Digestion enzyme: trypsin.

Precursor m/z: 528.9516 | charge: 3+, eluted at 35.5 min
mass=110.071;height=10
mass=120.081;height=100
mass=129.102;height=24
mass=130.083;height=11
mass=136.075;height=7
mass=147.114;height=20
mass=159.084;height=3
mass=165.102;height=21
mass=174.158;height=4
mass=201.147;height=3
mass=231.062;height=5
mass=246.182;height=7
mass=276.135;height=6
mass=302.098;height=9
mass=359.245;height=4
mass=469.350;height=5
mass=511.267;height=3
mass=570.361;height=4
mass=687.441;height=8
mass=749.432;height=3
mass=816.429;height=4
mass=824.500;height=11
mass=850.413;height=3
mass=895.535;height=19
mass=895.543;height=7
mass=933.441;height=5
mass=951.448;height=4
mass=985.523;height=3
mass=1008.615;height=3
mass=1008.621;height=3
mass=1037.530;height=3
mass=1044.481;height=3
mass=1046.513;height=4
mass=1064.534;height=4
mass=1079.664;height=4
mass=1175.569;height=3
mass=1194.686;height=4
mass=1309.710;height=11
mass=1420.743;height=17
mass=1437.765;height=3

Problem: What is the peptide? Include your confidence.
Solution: FQDDAIAHNLTLVK
Confidence in the match: almost certain, 99%
Other candidates: none close

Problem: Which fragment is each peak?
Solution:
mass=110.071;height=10 [imm(H)]
mass=120.081;height=100 [imm(F)]
mass=129.102;height=24 [y1-H2O]
mass=130.083;height=11 [unknown]
mass=136.075;height=7 [unknown]
mass=147.114;height=20 [y1]
mass=159.084;height=3 [unknown]
mass=165.102;height=21 [unknown]
mass=174.158;height=4 [unknown]
mass=201.147;height=3 [unknown]
mass=231.062;height=5 [int(DD)]
mass=246.182;height=7 [y2]
mass=276.135;height=6 [b2]
mass=302.098;height=9 [int(DDA)]
mass=359.245;height=4 [unknown]
mass=469.350;height=5 [unknown]
mass=511.267;height=3 [unknown]
mass=570.361;height=4 [unknown]
mass=687.441;height=8 [y6]
mass=749.432;height=3 [unknown]
mass=816.429;height=4 [unknown]
mass=824.500;height=11 [y7]
mass=850.413;height=3 [unknown]
mass=895.535;height=19 [y8]
mass=895.543;height=7 [unknown]
mass=933.441;height=5 [unknown]
mass=951.448;height=4 [unknown]
mass=985.523;height=3 [unknown]
mass=1008.615;height=3 [unknown]
mass=1008.621;height=3 [y9]
mass=1037.530;height=3 [unknown]
mass=1044.481;height=3 [unknown]
mass=1046.513;height=4 [unknown]
mass=1064.534;height=4 [unknown]
mass=1079.664;height=4 [y10]
mass=1175.569;height=3 [unknown]
mass=1194.686;height=4 [y11]
mass=1309.710;height=11 [y12]
mass=1420.743;height=17 [unknown]
mass=1437.765;height=3 [y13]

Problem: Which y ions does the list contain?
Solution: y1, y2, y6, y7, y8, y9, y10, y11, y12 and y13.